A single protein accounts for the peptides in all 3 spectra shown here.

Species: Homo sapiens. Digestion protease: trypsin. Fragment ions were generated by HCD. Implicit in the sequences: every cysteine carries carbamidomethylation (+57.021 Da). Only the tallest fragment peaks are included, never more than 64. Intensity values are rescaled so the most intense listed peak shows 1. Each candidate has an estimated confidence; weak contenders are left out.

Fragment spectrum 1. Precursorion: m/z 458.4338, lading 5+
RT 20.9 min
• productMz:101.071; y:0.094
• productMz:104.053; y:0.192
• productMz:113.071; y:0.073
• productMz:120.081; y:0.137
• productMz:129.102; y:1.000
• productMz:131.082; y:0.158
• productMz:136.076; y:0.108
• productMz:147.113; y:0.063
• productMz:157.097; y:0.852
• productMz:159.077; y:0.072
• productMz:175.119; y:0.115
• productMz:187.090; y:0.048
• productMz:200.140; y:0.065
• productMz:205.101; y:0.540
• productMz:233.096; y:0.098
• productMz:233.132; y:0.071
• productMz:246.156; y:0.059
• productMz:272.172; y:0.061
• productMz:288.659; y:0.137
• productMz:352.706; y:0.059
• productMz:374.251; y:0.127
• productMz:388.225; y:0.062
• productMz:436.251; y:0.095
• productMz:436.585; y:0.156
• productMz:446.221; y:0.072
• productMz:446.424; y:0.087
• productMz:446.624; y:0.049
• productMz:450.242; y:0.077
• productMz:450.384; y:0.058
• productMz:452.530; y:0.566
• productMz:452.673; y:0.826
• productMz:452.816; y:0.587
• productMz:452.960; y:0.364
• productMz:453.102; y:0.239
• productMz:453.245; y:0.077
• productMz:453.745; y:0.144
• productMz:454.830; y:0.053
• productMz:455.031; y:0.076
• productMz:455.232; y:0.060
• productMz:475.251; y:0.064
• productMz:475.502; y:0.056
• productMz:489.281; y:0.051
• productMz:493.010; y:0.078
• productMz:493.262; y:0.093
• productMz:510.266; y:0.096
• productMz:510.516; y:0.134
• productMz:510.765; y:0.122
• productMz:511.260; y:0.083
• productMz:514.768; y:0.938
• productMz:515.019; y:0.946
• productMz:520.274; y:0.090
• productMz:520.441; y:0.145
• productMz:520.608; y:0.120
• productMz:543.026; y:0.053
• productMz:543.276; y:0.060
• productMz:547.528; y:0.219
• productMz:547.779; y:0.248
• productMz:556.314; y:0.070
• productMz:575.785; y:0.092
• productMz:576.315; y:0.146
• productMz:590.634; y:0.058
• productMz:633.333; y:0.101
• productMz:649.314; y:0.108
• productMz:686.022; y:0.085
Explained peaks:
a2 205.101
immonium M 104.053
y5 576.315
y8++ 453.745
immonium F 120.081
y5++ 288.659
y3 374.251
y1 175.119
y11++ 649.314
y16+++ 633.333
b2 233.096
y10++ 575.785
y18+++ 686.022
y9++ 511.260
precursor-NH3^5 455.031
y7++ 388.225
precursor-NH3^5 13C 455.232
y6++ 352.706
y2 246.156
y15+++ 590.634
precursor-H2O^5 454.830
y4 489.281
Ranking: {"TMSAKEKSKFEDMAKSDKAR": "99%"}

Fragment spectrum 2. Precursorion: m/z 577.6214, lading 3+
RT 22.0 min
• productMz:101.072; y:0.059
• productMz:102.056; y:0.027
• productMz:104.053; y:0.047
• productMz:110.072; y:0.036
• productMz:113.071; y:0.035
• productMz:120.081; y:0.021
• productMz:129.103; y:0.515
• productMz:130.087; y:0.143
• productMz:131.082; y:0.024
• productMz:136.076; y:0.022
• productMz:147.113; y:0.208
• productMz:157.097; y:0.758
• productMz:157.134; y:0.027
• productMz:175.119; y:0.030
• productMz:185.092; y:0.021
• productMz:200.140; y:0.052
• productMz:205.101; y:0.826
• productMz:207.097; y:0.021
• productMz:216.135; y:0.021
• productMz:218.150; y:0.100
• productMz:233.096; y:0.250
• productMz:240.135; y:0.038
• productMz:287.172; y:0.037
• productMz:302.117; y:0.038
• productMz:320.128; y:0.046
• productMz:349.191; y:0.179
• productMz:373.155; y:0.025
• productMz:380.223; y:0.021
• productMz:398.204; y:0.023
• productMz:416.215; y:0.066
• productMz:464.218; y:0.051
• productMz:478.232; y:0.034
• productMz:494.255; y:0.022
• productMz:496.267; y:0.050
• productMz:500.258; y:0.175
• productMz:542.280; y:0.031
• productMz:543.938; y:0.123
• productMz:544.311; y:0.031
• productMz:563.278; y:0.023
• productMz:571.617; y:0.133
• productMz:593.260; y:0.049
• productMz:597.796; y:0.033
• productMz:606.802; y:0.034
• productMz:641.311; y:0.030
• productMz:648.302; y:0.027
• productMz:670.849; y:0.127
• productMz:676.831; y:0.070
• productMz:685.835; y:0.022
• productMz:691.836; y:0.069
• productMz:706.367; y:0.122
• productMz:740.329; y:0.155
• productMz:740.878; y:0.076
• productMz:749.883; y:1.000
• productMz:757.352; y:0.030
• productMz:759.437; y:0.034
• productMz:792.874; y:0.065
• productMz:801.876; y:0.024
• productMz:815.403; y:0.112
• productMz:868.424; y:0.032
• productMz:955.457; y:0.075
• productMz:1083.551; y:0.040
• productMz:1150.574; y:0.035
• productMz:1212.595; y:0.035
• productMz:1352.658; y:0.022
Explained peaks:
y13++ 749.883
a2 205.101
y1-H2O 129.103
b2 233.096
y1 147.113
y3 349.191
y13+++ 500.258
y6 740.329
y1-NH3 130.087
precursor-H2O+++ 571.617
y11++ 670.849
y14+++ 543.938
y12++ 706.367
y14++ 815.403
y2 218.150
y13-H2O++ 740.878
y8 955.457
b12++ 691.836
internal-SAKE 416.215
b14++ 792.874
y2-H2O 200.140
y4 464.218
b9++ 496.267
y5 593.260
immonium M 104.053
b3 320.128
y9 1083.551
b3-H2O 302.117
internal-SAK 287.172
y10 1212.595
y8++ 478.232
y10++ 606.802
y10-H2O++ 597.796
y7 868.424
y9++ 542.280
b13++ 757.352
b6 648.302
immonium E 102.056
b4-H2O 373.155
internal-KS 216.135
immonium F 120.081
Ranking: {"TMSAKEKSKFEDMAK": "99%"}

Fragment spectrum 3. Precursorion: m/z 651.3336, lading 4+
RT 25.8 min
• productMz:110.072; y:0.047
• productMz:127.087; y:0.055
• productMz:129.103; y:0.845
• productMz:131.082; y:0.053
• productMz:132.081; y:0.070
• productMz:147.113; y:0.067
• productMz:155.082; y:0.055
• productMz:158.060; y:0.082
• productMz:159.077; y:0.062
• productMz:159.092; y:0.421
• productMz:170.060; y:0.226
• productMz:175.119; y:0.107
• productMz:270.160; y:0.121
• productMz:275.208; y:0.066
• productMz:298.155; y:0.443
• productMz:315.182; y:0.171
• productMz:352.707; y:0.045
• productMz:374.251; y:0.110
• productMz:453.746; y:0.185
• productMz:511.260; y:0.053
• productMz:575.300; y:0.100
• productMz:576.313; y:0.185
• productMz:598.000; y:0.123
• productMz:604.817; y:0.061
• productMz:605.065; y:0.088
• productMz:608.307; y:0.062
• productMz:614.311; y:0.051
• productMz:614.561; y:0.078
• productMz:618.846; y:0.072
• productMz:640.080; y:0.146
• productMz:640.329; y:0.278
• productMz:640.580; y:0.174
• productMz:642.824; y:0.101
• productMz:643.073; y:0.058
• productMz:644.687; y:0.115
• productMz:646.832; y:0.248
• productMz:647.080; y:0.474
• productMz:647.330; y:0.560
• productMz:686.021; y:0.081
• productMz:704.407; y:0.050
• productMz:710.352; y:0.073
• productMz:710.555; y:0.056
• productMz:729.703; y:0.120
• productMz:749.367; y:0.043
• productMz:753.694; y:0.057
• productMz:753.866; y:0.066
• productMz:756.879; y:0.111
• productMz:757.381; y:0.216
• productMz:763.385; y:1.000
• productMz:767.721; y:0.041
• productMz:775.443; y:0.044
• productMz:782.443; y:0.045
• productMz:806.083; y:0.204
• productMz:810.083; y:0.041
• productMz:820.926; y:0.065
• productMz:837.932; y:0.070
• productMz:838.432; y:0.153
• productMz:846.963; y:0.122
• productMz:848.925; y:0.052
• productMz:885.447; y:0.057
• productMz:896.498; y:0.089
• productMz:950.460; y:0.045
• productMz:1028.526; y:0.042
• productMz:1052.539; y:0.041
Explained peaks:
y20+++ 763.385
precursor-NH3++++ 13C 647.330
precursor-NH3++++ 647.080
b2-NH3 298.155
immonium W 159.092
precursor-H2O++++ 646.832
y21+++ 806.083
y5 576.313
y8++ 453.746
b2 315.182
y19+++ 729.703
y13++ 756.879
y3 374.251
y1 175.119
y21++++ 13C 605.065
y18+++ 686.021
y14++ 820.926
internal-SA 159.077
y21++++ 604.817
y15++ 885.447
y9++ 511.260
internal-SA-CO 131.082
b14++ 848.925
y6 704.407
y6++ 352.707
y7 775.443
y18++ 1028.526
Ranking: {"WKTMSAKEKSKFEDMAKSDKAR": "99%"}

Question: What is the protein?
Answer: High mobility group protein B2 (HMGB2, P26583).

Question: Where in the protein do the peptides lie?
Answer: WKTMSAKEKSKFEDMAKSDKAR (49-70), TMSAKEKSKFEDMAK (51-65), TMSAKEKSKFEDMAKSDKAR (51-70).

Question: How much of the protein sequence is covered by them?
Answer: Sequence coverage is 11% (22 of 209 residues).